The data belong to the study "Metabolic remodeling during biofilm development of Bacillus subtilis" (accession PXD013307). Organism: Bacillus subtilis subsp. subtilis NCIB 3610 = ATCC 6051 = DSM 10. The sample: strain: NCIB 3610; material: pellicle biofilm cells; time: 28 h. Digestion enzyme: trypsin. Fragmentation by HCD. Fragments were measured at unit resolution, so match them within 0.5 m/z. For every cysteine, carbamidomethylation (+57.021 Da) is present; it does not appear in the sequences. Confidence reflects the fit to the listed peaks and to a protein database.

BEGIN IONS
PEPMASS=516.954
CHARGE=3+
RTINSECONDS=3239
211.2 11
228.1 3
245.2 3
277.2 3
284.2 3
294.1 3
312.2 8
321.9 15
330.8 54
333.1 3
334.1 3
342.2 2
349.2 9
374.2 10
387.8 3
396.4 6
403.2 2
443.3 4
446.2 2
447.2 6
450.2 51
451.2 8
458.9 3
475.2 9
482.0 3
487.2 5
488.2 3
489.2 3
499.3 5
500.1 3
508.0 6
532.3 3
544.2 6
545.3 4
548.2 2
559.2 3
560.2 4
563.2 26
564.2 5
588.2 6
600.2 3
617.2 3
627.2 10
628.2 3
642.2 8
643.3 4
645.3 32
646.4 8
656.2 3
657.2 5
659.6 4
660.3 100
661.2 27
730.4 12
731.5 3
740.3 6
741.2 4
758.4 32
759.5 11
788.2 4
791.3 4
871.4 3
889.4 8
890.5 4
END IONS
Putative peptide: TPIYIGIMPLTSSR
Confidence: 0.99
Modified residues: none
Elemental formula: C70H117N17O20S
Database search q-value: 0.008
Protein match: Bifunctional homocysteine S-methyltransferase/5,10-methylenetetrahydrofolate reductase (yitJ, O06745)
Position in protein: 513-526
Observed mass: 1547.840 Da
Order not shown by the fragments: T1-I3, S12-R14
Peak annotations:
284.2 → a3
294.1 → b3-H2O
312.2 → b3
330.8 → y6^2
349.2 → y3
450.2 → y4
451.2 → y4+i
475.2 → b4
563.2 → y5
564.2 → y5+i
588.2 → b5
645.3 → b6
646.4 → b6+i
660.3 → y6
661.2 → y6+i
730.4 → a7
758.4 → b7
759.5 → b7+i
791.3 → y7
871.4 → b8-H2O
889.4 → b8
890.5 → b8+i